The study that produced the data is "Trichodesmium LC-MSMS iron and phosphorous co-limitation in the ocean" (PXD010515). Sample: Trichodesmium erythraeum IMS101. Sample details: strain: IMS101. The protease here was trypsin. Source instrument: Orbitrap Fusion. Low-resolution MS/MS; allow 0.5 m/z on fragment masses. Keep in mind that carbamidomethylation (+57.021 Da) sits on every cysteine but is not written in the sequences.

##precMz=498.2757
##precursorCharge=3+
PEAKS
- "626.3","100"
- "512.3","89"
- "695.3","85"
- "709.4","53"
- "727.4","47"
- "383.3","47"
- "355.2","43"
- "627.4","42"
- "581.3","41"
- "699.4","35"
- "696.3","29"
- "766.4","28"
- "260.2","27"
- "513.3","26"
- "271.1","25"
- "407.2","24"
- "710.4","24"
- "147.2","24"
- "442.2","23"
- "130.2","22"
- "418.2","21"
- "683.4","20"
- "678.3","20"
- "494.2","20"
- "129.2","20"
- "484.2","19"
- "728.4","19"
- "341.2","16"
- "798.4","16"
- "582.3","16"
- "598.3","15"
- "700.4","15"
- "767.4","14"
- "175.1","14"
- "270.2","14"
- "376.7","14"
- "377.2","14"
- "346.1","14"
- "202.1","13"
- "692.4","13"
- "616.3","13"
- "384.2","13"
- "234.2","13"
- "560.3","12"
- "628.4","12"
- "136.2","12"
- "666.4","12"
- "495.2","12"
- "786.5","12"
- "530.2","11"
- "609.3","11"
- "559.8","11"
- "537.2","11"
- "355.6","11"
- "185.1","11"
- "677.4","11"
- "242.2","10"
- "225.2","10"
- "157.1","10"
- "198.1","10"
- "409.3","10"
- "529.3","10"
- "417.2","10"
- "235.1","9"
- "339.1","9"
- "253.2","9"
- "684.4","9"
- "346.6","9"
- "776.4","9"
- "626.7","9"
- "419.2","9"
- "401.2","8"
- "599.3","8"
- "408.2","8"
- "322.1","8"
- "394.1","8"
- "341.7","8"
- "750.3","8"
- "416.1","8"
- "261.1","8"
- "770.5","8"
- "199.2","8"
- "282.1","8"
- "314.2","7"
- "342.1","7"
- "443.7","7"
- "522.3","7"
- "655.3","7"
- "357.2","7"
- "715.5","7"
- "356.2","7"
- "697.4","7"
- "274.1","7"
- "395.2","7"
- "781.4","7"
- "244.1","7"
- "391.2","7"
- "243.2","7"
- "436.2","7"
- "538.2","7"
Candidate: RLLENTANSSFLK
Estimated probability: 0.99
Mods: none; Elemental formula: C65H109N19O21; Precursor error: +0.5 ppm; Matched intensity: 50%; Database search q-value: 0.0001; Protein's organism: Trichodesmium erythraeum; Precursor neutral mass: 1491.805 Da; Order not fixed by the main ion series: R1-L2
Peak annotations: 147.2 y1, 260.2 y2, 407.2 y3, 494.2 y4, 581.3 y5, 695.3 y6, 766.4 y7, 270.2 b2, 383.3 b3, 512.3 b4, 626.3 b5, 727.4 b6, 798.4 b7, 253.2 b2-NH3, 609.3 b5-NH3, 709.4 b6-H2O, 781.4 b7-NH3, 242.2 a2 or y2-H2O, 355.2 a3 or b6-H2O^2+, 384.2 b3 iso1, 408.2 y3 iso1, 513.3 b4 iso1, 582.3 y5 iso1, 696.3 y6 iso1, 710.4 b6-H2O iso1, 728.4 b6 iso1, 767.4 y7 iso1